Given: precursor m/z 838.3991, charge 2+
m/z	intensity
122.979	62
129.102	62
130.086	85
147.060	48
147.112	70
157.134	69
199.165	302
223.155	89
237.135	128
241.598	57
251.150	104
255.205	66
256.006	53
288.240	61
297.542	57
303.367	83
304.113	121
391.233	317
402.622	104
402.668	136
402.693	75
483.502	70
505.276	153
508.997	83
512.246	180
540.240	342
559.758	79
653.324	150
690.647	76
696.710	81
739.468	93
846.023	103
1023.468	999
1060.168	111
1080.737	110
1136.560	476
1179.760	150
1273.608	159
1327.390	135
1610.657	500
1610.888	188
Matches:
#1 STDVHITSSNENPFK (99%)
Mods: none | Chemical formula: C71H110N20O27 | Calculated monoisotopic mass: 1674.7849 Da | Intensity explained: 54% | Bonds covered: 7 of 14 | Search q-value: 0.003 | Protein match: Putative macroglobulin/complement (A0A3Q0KJ08) | Species: Schistosoma mansoni | Peptide ends: one end was not made by the enzyme | Order not shown by the fragments: S1-D3, T7-E11, P13-F14
Fragment ions:
1023.468 y9
1136.560 y10
540.240 b5
391.233 y3
512.246 a5
1273.608 y11
505.276 y4
653.324 b6
237.135 internal-VH
304.113 b3
251.150 internal-HI
223.155 internal-HI-CO
130.086 y1-NH3
147.112 y1
129.102 y1-H2O

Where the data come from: The sample under study is from Schistosoma mansoni. Experimental condition: material: esophageal fragment of adult worm; time: adult, 45 days after mouse infection. The proteins had been digested by trypsin. The peptides were measured on Q Exactive HF.